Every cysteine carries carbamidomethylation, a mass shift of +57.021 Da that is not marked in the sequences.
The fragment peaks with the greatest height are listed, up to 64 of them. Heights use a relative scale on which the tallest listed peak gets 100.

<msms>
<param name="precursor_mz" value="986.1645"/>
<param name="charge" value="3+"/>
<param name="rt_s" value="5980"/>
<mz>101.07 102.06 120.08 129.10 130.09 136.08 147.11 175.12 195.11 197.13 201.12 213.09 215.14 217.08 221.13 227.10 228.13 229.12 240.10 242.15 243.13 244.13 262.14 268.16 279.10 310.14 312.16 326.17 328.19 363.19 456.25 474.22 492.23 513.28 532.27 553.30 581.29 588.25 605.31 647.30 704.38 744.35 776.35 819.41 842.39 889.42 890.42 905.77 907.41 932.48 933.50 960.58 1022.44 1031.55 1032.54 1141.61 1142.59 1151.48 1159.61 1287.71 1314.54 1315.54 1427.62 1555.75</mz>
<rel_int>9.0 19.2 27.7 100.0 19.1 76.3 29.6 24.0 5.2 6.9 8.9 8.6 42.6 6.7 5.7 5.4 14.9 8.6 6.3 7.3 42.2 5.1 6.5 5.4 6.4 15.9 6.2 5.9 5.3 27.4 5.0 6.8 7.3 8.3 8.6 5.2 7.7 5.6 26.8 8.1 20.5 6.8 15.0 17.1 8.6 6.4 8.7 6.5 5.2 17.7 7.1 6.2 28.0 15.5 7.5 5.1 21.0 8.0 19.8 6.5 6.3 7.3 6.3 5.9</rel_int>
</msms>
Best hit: IEPPDTGLYYDEYLKQVIDVLETDK (prob. 0.99)
Modifications: none | Mass error: +2.6 ppm | Explained intensity: 72% | Backbone bonds with an ion: 12 of 24 | Protein: Nucleobindin-2 (NUCB2, P80303) | Order not fixed by the main ion series: I1-E2, P3-L14
Fragment ions: y1 = 147.11, y2 = 262.14, y3 = 363.19, y4 = 492.23, y5 = 605.31, y6 = 704.38, y7 = 819.41, y8 = 932.48, y9 = 1031.55, y10 = 1159.61, y11 = 1287.71, b2 = 243.13, y1-H2O = 129.10, y1-NH3 = 130.09, y2-H2O = 244.13, y4-H2O = 474.22, y10-H2O = 1141.61, y10-NH3 = 1142.59, b15-H2O^2+ = 890.42, a2 = 215.14, internal-PP = 195.11, internal-ID-CO = 201.12, internal-PD = 213.09, internal-DT = 217.08, internal-EP = 227.10, internal-QV = 228.13, internal-ID = 229.12, internal-YD = 279.10, internal-PPD = 310.14, internal-VID = 328.19, internal-PPDTGL = 581.29, internal-PDTGLY = 647.30, immonium Q = 101.07, immonium E = 102.06, immonium Y = 136.08

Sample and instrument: The sample was prepared from Homo sapiens. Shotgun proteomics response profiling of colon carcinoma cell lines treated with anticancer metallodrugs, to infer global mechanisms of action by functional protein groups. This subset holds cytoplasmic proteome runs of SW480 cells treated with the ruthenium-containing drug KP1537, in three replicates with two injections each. The sample: strain: SW480; material: colon carcinoma cells; treatment: KP1537; extract: cytoplasmic fraction; method: shotgun LC-MS/MS, Q Exactive. Enzymatic digestion was performed using trypsin. Method used for fragmentation: HCD.